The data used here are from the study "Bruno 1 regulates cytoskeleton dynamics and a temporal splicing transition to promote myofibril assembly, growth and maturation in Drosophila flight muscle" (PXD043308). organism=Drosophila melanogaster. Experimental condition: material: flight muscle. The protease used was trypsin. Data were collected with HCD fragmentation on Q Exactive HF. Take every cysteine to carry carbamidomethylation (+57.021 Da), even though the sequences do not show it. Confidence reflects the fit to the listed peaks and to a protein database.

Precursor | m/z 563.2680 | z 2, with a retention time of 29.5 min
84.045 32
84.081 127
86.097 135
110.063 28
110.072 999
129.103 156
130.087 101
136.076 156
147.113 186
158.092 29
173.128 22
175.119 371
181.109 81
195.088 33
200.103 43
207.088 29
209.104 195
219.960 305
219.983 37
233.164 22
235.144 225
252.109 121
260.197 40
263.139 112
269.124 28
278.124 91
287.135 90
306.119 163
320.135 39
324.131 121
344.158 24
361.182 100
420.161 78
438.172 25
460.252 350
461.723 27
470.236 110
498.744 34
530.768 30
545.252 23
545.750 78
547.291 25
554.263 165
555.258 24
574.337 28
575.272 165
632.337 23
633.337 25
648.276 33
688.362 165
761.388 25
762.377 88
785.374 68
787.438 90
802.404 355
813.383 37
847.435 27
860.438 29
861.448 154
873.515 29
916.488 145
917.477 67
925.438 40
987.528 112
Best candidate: EGHNLDVGER
Est. probability: 99%
Modified residues: none; Monoisotopic mass: 1124.5210 Da; Precursor error: +0.4 ppm; Explained intensity: 55%; Backbone bonds with an ion: 8 of 9; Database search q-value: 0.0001; From protein: [F-actin]-monooxygenase Mical (Mical, Q86BA1); Taxon: Drosophila melanogaster; Neutral mass: 1124.521 Da
Interpreted peaks:
mz,ion
84.045,Imm-E-H2O
86.097,Imm-L/I
110.072,Imm-H
158.092,y1-NH3
175.119,y1
195.088,internal GH
252.109,internal HN
287.135,y2-NH3
306.119,b3-H2O
324.131,b3
344.158,y3-NH3
361.182,y3
420.161,b4-H2O
438.172,b4
460.252,y4
461.723,y8-NH3++
470.236,y8++
498.744,y9++
554.263,precursor-H2O++
575.272,y5
648.276,b6-H2O
688.362,y6
785.374,y7-NH3
802.404,y7